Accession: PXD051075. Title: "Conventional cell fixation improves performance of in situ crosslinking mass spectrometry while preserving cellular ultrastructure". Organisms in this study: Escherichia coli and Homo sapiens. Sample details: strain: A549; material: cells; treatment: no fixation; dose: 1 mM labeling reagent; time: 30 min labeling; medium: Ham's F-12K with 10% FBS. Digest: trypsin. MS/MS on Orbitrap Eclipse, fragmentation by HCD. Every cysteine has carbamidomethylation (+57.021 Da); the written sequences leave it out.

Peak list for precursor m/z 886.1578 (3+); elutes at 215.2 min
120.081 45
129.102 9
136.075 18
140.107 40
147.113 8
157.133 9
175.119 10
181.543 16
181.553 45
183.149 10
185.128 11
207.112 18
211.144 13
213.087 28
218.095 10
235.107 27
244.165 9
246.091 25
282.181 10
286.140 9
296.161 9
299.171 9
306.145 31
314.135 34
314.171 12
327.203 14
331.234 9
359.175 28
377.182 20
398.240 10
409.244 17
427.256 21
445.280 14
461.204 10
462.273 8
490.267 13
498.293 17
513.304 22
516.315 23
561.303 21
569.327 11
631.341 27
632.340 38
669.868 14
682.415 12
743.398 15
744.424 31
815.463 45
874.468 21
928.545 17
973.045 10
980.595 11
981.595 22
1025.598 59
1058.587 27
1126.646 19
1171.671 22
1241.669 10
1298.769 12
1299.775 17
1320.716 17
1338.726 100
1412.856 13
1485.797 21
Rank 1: DVVVKTIISSEPYVTSLLKM[+15.9949]YVR
Posterior probability: 0.90
Lower-ranked matches: none
Modified residues: oxidation on M20 | Chemical formula: C121H202N28O36S | Calculated mass: 2655.4557 Da | Precursor error: -1.6 ppm | Bonds covered: 7 of 22 | Protein: Tubulin monoglutamylase TTLL4 (TTLL4, Q14679) | Location: 859-881 | Species: Homo sapiens
Matched peaks: 1025.598 is y(8)+ | 1058.587 is y(18)++ | 1171.671 is b(11)+ | 513.304 is y(8)++ | 1485.797 is y(12)+ | 1126.646 is y(9)+ | 136.075 is Imm-Y | 743.398 is y(12)++ | 314.171 is b(3)+ | 175.119 is y(1)+ | 973.045 is b(18)++ | 1241.669 is b(22)++ | 296.161 is b(3)-H2O+